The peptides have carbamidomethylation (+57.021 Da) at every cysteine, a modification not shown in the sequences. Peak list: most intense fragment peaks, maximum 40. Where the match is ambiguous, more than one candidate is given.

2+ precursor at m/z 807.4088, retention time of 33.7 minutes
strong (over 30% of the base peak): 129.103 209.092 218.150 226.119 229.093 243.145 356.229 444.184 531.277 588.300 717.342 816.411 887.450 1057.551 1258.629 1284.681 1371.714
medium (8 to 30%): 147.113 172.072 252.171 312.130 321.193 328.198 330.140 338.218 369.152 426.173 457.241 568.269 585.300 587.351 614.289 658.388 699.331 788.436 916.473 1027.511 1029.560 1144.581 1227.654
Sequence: [Carbamyl]-GAGTGGLGLAVEGPSEAK
Est. probability: 0.85
Other candidates: none of these, probability 0.15
PTMs: carbamylation on the N-terminus
Matched intensity: 61%
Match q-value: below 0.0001
Protein match: Filamin-A (Flna, Q8BTM8)
Location: 1382-1399
Organism: Mus musculus
Precursor neutral mass: 1612.803 Da
Ions assigned: 129.103 = y1-H2O; 147.113 = y1; 172.072 = b2; 218.150 = y2; 229.093 = b3; 312.130 = b4-H2O; 330.140 = b4; 369.152 = b5-H2O; 426.173 = b6-H2O; 444.184 = b6; 531.277 = y5; 588.300 = y6; 614.289 = b8; 699.331 = y7-H2O; 717.342 = y7; 816.411 = y8; 887.450 = y9; 1057.551 = y11; 1227.654 = y13; 1284.681 = y14

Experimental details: Sample organism: Mus musculus. Recorded for this sample: strain: NIH3T3; material: cell lysate; extract: biotinylated 20(S)-hydroxycholesterol probe pulldown. For digestion, trypsin was used. MS/MS fragmentation: HCD.